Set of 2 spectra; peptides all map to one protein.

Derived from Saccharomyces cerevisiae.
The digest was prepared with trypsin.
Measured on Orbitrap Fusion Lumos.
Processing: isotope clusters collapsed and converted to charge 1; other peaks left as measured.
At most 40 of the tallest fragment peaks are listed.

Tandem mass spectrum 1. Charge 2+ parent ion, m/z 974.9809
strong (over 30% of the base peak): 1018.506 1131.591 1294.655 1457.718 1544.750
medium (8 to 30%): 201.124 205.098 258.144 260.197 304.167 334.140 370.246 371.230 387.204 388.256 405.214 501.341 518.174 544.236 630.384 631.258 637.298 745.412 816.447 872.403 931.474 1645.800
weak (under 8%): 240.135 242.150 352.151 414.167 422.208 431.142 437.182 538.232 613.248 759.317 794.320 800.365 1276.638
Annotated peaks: y2 (260.197) | y3 (388.256) | y4 (501.341) | y5 (630.384) | y6 (745.412) | y7 (816.447) | y10 (1131.591) | y11 (1294.655) | y12 (1457.718) | y13 (1544.750) | y14 (1645.800) | b2 (205.098) | b3 (304.167) | b4 (405.214) | y3-18 (370.246) | y3-17 (371.230) | y11-18 (1276.638) | b4-18 (387.204) | b6-18 (637.298) | b7-18 (800.365) | internal VT (201.124) | internal GVT-18 (240.135) | internal IQ (242.150) | internal GVT (258.144) | internal TSY-18 (334.140) | internal TSY (352.151) | internal SYY (414.167) | internal DADE (431.142)
Match: FGVTSYYLSDADEIQIK (99%)

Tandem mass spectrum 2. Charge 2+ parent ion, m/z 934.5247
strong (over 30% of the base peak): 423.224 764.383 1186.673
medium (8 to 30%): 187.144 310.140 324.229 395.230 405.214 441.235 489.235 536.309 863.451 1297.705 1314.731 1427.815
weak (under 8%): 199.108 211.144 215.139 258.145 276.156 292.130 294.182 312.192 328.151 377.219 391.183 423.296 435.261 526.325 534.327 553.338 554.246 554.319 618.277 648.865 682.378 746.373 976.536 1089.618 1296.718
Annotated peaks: y2 (276.156) | y3 (391.183) | y4 (554.246) | y6 (764.383) | y7 (863.451) | y8 (976.536) | y9 (1089.618) | y10 (1186.673) | y11 (1314.731) | y12 (1427.815) | b3 (328.151) | b4 (441.235) | b5 (554.319) | b6 (682.378) | y2-18 (258.145) | y6-18 (746.373) | y11-18 (1296.718) | y11-17 (1297.705) | y11-18^2+ (648.865) | b3-18 (310.140) | b4-18 (423.224) | b5-18 (536.309) | a2 (199.108) | a5 (526.325) | internal TI-28 (187.144) | internal PL (211.144) | internal TI (215.139) | internal PTI-18 (294.182) | internal PTI (312.192) | internal PLL (324.229) | internal PLLV (423.296) | internal PLYD (489.235) | internal PTILQ (553.338) | internal PLYDE (618.277)
Match: EPTILQPLLVPLYDEK (99%)

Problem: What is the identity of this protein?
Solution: Glutamate synthase [NADH] (GLT1, Q12680).